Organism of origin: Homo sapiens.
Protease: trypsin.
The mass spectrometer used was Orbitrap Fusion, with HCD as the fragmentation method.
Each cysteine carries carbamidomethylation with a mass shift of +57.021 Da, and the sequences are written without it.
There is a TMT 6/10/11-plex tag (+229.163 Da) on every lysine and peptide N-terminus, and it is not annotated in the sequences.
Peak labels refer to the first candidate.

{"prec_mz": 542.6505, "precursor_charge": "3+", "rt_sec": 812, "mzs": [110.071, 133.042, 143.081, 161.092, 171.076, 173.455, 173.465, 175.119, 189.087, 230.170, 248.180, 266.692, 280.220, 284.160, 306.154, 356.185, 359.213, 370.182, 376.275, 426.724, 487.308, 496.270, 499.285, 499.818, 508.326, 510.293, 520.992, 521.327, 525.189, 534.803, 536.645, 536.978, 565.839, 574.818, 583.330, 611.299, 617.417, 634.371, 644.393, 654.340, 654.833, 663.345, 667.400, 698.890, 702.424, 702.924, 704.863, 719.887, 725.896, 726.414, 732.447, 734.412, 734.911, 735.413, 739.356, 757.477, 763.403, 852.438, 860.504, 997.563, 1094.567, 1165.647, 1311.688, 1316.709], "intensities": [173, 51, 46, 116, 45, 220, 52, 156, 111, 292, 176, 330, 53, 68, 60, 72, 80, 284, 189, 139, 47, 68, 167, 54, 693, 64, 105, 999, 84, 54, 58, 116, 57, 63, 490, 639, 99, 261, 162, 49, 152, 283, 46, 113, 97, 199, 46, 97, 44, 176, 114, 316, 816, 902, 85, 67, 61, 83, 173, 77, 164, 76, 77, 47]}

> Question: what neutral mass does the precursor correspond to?
It is 1624.930 Da, since (m/z − 1.00728) × 3 gives that value.

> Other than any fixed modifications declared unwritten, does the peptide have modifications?
No, none to report.

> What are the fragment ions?
175.119  y1
266.692  y2^2
508.326  y6^2
565.839  y7^2
634.371  y8^2
359.213  b1
496.270  b2
611.299  b3
306.154  b3^2
739.356  b4
370.182  b4^2
852.438  b5
426.724  b5^2
1094.567  b7
726.414  b8^2
644.393  y3-17
757.477  y4-17
499.818  y6-17^2
536.645  precursor-18^3
536.978  precursor-17^3
110.071  immonium H
230.170  intact tag

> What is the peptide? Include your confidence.
EHDQLIEKR (99%)

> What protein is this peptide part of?
Exportin-1 (XPO1, O14980), residues 332 to 340.